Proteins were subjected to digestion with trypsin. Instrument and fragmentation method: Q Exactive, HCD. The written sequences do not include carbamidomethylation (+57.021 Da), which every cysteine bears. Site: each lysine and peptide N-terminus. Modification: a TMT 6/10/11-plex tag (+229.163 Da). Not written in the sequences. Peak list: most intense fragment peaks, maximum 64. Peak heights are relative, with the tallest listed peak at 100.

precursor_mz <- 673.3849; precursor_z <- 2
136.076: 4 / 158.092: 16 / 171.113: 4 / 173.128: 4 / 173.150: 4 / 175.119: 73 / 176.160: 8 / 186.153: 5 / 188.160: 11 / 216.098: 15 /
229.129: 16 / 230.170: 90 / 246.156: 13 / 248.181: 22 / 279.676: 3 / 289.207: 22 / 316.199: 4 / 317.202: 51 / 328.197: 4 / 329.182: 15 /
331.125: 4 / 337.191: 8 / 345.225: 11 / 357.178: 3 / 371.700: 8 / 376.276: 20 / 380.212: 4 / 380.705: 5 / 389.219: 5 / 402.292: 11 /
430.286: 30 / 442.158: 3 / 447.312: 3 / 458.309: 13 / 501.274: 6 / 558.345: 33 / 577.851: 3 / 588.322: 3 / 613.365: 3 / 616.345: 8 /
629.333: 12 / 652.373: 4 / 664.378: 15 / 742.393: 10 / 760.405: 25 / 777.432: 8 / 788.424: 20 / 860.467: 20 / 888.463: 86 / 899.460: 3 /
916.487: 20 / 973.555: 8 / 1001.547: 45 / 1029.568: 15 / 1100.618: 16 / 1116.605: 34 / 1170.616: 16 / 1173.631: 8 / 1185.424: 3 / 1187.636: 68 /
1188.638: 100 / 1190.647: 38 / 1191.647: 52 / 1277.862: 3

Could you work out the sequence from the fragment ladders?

The 2+ precursor ion, m/z 673.3849, has neutral mass 1344.755 Da.

From a start of water plus a proton (19.018), the y ions read from the C-terminal end:
y1 175.119: +156.101 = R
y2 246.156: +71.037 = A
y3 345.225: +99.069 = V
y4 458.309: +113.084 = L/I
y? 788.424: +330.115 = an unresolved gap
y? 916.487: +128.063 = Q
y? 1029.568: +113.081 = L/I
Gap between the last y ion and the whole peptide (MH+): 316.19 = S with the terminal +229.16

We read the b series from the N-terminus, starting from a proton (1.007):
b1 317.202: +316.195 = S with the terminal +229.16
b2 430.286: +113.084 = L/I
b3 558.345: +128.059 = Q
b5 760.405: +202.060 = a gap consistent with A + M, or D + S
b6 888.463: +128.058 = Q
b7 1001.547: +113.084 = L/I
b8 1100.618: +99.071 = V
Spacing between the final b ion and MH+ minus water: 227.13 = a gap consistent with A + R, or L/I + N, or Q + V

These steps get as far as SLQ[202.060 Da]QLVAR, leaving the gaps open. Read L as L or I.

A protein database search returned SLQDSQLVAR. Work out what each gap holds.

Gap 202.060 -> DS (202.059)
Calculated mass 1344.756 Da; observed 1344.755 Da.

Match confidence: 99%
Ion assignments: tag ion at 230.170, b6 at 888.463, y1 at 175.119, b1 at 317.202, b7 at 1001.547, b3 at 558.345, b2 at 430.286, b5 at 760.405, a1 at 289.207, a6 at 860.467, y7 at 788.424, y8 at 916.487, b8 at 1100.618, y1-17 at 158.092, y2-17 at 229.129, internal-SQ at 216.098, prec-18^2 at 664.378, internal-SQL at 329.182, y9 at 1029.568, y2 at 246.156, y4 at 458.309, a2 at 402.292, y3 at 345.225, b5-18 at 742.393, a7 at 973.555, internal-VA at 171.113, internal-QDS at 331.125, y3-17 at 328.197, internal-LQD at 357.178, y8-17 at 899.460